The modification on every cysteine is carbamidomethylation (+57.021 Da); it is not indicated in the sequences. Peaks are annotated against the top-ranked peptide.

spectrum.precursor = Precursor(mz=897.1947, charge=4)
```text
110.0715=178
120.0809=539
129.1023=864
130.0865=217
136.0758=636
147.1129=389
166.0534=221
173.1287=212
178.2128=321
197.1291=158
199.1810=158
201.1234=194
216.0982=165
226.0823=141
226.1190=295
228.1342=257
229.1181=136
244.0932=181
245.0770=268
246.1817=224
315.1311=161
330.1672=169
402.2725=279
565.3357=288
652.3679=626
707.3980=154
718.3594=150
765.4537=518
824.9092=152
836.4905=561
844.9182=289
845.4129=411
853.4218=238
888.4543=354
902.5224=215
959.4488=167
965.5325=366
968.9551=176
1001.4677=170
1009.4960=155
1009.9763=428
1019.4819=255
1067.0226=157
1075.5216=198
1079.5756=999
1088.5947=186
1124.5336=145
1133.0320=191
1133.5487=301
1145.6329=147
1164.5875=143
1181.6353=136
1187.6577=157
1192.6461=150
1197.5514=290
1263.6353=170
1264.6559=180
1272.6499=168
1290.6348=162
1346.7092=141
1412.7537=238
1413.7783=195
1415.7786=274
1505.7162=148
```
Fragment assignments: no ion series assigned
Possible peptides: no confident match

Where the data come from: The biological source of the sample is Borreliella burgdorferi. Sample details: run type: fraction series; strain: B31-5A4; extract: total proteome, high pH reversed-phase fractionation; fraction: fraction 9.